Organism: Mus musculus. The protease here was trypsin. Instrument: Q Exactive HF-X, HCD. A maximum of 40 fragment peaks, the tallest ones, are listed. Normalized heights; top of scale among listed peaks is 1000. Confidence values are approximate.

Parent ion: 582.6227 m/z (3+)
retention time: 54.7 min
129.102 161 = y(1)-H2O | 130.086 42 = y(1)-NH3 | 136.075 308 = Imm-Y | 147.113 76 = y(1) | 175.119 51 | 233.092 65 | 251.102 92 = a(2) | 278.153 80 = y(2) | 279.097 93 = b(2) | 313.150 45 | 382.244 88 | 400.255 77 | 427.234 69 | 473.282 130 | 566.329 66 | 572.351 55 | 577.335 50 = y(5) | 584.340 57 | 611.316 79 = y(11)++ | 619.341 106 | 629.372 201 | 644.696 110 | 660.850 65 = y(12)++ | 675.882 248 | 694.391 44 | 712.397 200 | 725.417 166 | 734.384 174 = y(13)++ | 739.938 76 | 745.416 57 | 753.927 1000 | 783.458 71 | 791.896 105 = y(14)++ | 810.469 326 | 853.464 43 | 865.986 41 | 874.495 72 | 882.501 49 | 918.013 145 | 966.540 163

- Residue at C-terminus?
  The residue is lysine (K).

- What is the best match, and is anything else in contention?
  YDFVARNSSELSVMK (99%)
Probably co-isolated: KGLTPSQIGVILRDSHGVAQVR (4+, m/z 583.59): y(1) 175.119, b(4) 400.255, y(4) 473.282, y(5) 572.351, b(6) 584.340, y(6) 629.372, b(7) 712.397, y(8) 853.464, b(9) 882.501